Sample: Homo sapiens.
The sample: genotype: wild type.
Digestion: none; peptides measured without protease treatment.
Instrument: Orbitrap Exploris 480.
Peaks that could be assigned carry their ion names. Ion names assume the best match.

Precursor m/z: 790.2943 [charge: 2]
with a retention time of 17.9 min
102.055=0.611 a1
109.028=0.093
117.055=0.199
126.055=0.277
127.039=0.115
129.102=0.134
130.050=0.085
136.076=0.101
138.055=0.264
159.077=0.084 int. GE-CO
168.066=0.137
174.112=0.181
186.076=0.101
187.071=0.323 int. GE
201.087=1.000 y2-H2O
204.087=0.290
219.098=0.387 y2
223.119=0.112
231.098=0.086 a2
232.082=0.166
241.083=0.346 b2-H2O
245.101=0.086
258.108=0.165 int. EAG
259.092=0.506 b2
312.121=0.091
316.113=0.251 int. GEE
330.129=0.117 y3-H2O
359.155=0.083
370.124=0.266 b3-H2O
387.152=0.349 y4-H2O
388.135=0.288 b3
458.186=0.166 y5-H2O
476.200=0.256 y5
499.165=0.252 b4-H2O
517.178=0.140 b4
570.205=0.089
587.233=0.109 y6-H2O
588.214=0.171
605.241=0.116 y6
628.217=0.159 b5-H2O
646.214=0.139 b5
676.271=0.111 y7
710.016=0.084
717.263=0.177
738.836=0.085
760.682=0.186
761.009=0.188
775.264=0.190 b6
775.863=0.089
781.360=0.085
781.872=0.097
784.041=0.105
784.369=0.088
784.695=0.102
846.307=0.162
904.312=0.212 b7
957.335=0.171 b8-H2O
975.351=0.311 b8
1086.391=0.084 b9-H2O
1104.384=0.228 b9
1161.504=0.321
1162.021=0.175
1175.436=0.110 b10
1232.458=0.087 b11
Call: EEEEEEEAEAGEEA (99%)
Molecular formula: C61H90N14O35
Theoretical neutral mass: 1578.5693 Da
Explained intensity: 62%
Cleavages seen: 11 of 13
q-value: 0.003
Protein: Chromogranin-A (CHGA, P10645)